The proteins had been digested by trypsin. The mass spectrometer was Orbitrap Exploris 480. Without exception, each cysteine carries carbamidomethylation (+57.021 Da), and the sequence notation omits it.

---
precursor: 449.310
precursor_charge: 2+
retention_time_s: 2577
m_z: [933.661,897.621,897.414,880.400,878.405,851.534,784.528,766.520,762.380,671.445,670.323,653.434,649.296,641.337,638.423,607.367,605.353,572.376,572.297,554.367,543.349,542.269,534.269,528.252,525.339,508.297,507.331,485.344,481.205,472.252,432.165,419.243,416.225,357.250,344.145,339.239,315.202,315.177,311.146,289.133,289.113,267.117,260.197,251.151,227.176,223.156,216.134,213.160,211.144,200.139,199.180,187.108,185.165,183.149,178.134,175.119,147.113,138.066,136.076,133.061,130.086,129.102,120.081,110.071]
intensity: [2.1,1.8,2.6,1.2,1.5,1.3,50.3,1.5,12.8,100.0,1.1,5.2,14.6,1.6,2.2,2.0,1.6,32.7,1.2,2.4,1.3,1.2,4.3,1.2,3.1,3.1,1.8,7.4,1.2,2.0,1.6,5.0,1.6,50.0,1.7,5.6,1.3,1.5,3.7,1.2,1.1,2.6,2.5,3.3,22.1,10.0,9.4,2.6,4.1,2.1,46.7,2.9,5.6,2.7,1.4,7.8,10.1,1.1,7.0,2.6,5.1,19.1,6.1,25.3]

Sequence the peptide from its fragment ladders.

From precursor m/z 449.310 and charge 2+, the neutral mass comes to 896.605 Da.

y series, C-terminal end first, starting from the mass of water plus a proton (19.018):
y1 147.113: +128.095 = K
y2 260.197: +113.084 = L/I
y3 357.250: +97.053 = P
y4 485.344: +128.094 = K
y5 572.376: +87.032 = S
y6 671.445: +99.069 = V
y7 784.528: +113.083 = L/I
Subtracting the last y ion from MH+: 113.08 = L/I

b ladder as read from the N-terminus, with a proton (1.007) as the base:
b2 227.176: +226.169 = perhaps L/I + L/I
b? 638.423: +411.247 = unidentified residues
Mass difference, last b ion to MH+ minus H2O: 241.18 = a gap that could be K + L/I

The peptide assignment is ILVSKPLK, for which the calculated mass is 896.606 Da. The steps do not tell L from I, so the letters chosen there are not shown by the ladders.

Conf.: 99%
Peak annotations:
- y1-H2O, 129.10
- y1-NH3, 130.09
- y1, 147.11
- internal PL-CO, 183.15
- internal LV-CO, 185.17
- internal VS, 187.11
- a2, 199.18
- internal PL, 211.14
- internal LV, 213.16
- internal SK, 216.13
- b2, 227.18
- y2, 260.20
- internal VSK, 315.20
- y3-H2O, 339.24
- y3, 357.25
- y4, 485.34
- y5-H2O, 554.37
- y5, 572.38
- b6, 638.42
- y6-H2O, 653.43
- y6, 671.45
- y7-H2O, 766.52
- y7, 784.53
Probably mixed in: HIDDIMR/2 at m/z 450.22, with y1 175.12, b2 251.15, y3 419.24, b4 481.21, y4 534.27, y5 649.30, y6 762.38